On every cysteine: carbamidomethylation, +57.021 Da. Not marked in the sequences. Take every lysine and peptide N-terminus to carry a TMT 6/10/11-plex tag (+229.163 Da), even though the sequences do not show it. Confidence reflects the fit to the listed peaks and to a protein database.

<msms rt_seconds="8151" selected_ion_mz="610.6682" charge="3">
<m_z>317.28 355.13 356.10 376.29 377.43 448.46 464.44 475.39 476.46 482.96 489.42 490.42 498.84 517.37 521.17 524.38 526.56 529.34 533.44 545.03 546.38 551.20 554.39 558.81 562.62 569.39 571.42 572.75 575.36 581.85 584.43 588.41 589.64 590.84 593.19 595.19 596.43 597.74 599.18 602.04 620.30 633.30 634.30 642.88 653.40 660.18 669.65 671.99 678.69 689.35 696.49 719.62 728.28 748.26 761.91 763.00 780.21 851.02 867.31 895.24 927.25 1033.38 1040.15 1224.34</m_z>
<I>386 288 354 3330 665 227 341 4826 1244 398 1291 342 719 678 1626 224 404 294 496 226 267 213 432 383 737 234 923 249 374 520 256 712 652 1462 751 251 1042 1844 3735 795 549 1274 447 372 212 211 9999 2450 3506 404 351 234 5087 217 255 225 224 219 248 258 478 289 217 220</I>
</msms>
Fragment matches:
ion	m/z
y1 +K	376.29
y2 +V	475.39
y3 +L	588.41
y4 +T	689.35
b5	927.25
b6(2+) +L	521.17
b9(2+) +TTL	678.69
b10(2+) +V	728.28
b7(2+) or y3-NH3	571.42
y9(2+) or b9-H2O(2+)	669.65
y1 13C	377.43
y2 13C	476.46
Peptide: VYCCDLTTLVK
Reliability: 99%
Lower-ranked matches: -
Modified residues: only the fixed ones
Molecular formula: C75[13C]8H138N16[15N]2O23S2
Calculated mass: 1828.9833 Da
Precursor error: -0.3 ppm
Bonds covered: 6 of 10
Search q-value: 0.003
Protein: Beta-chimaerin (CHN2, P52757)
Protein's organism: Homo sapiens
Precursor neutral mass: 1828.983 Da
Residues whose order the peaks leave open: V1-D5

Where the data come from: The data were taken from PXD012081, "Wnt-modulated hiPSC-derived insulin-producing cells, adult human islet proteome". The sample comes from Homo sapiens. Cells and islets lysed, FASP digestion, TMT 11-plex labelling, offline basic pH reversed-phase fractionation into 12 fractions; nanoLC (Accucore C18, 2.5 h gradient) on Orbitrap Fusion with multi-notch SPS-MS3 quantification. Conditions of this sample: run type: fraction series; material: hiPSC-derived pancreatic endocrine cells and adult pancreatic islets (mixed in TMT pool); extract: basic pH reversed-phase peptide fraction. The enzyme used for digestion was trypsin. Instrument and fragmentation method: Orbitrap Fusion, CID. Fragment tolerance: 0.5 m/z.